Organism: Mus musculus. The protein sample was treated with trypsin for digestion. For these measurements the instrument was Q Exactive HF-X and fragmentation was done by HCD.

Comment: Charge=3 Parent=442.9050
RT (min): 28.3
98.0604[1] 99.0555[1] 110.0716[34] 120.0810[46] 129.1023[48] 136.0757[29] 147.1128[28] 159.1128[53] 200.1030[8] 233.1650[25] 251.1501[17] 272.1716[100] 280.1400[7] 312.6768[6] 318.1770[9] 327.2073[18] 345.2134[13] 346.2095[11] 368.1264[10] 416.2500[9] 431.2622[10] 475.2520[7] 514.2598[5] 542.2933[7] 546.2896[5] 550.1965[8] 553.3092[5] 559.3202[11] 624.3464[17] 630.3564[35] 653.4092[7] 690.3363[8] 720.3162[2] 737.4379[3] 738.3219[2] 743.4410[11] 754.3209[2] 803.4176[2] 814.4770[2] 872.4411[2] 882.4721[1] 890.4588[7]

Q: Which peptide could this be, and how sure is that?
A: SVIHSLGSAEAQK - 0.99

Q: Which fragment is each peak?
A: y1 (147.1128), y3 (346.2095), y4 (475.2520), y5 (546.2896), y7 (690.3363), y8 (803.4176), y9 (890.4588), y10++ (514.2598), y1-H2O (129.1023), y9-H2O (872.4411), a2 (159.1128), imm. H (110.0716)
Probably co-isolated: AAIAQLNGK (2+, m/z 443.26): y3 (318.1770), y4 (431.2622), y5 (559.3202), y6 (630.3564), y7 (743.4410), y8 (814.4770)